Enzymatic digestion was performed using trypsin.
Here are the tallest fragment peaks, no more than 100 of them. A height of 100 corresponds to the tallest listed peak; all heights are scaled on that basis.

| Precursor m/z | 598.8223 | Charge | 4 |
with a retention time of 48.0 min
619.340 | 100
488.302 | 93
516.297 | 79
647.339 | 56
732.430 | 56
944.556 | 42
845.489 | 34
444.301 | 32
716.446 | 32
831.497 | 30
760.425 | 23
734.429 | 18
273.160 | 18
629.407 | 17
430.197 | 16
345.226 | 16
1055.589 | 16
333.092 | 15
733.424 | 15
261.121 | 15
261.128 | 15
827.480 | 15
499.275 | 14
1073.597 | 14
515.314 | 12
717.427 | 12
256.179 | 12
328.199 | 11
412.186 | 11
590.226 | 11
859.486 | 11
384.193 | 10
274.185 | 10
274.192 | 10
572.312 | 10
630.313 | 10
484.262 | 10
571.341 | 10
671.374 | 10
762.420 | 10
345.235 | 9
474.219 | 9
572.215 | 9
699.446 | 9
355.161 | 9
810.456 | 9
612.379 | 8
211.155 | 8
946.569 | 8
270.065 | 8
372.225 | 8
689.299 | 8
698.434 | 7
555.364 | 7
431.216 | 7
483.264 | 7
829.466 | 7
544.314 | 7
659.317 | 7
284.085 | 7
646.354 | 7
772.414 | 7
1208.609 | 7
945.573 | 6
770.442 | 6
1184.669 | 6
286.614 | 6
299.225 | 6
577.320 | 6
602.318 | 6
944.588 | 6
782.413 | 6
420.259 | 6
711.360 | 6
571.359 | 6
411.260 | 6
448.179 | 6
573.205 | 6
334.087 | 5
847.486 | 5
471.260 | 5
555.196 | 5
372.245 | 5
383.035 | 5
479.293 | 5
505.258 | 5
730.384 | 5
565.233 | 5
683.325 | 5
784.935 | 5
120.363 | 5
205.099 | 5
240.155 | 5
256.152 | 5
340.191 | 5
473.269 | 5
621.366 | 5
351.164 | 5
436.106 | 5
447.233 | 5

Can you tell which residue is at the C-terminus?
Arginine, symbol R.

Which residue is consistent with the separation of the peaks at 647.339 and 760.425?
Here the gap is 113.086, a match for leucine or isoleucine (L/I) with its residue mass of 113.084.

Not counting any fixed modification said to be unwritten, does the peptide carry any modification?
Affirmative: carbamidomethylation on C8.

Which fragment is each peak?
ion	m/z
y(2)	274.185
y(3)	345.226
y(4)	444.301
y(6)	629.407
y(7)	716.446
y(8)	845.489
y(9)	944.556
y(10)	1073.597
b(2)	256.179
b(4)	516.297
b(5)	647.339
b(6)	760.425
b(7)	859.486
y(3)-17	328.199
y(5)-17	555.364
y(6)-17	612.379
y(7)-18	698.434
y(8)-18	827.480
y(10)-18	1055.589
y(11)-17	1184.669
b(4)-17	499.275
b(5)-17	630.313
a(4)	488.302
a(5)	619.340
a(6)	732.430
a(7)	831.497
internal SGKV	372.225
internal GDKE	430.197

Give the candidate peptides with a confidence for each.
RVPYMLVC(+57.02)GDKEVESGKVAVR, high, 99%

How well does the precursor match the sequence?
The m/z calculates to 598.8173, so the error is +8.3 ppm.